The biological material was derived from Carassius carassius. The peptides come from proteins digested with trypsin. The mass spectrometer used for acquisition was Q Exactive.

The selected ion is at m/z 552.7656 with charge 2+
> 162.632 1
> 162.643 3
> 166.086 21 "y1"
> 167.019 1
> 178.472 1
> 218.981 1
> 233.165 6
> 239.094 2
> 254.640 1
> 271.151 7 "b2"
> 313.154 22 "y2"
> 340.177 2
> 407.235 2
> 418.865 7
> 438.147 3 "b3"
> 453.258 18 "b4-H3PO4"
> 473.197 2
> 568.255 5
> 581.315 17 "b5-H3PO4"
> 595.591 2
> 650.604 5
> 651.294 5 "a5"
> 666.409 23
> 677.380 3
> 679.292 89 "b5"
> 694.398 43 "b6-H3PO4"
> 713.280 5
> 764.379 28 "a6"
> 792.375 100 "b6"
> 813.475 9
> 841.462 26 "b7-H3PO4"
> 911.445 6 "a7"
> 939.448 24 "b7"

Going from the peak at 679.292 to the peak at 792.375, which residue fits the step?
The gap equals 113.083 and corresponds to leucine or isoleucine (L/I), which has a residue mass of 113.084.

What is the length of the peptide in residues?
8 residues long.

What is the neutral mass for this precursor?
1103.517 Da, obtained as 2 × (m/z − 1.00728).

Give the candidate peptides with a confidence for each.
RNS(ph)LQLFF - confident, 99%

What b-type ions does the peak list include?
b2, b3, b5, b6 and b7.

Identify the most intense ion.
m/z: 792.375 | Ion: b6 | Description: the first 6 residues (RNSLQL), charge 1+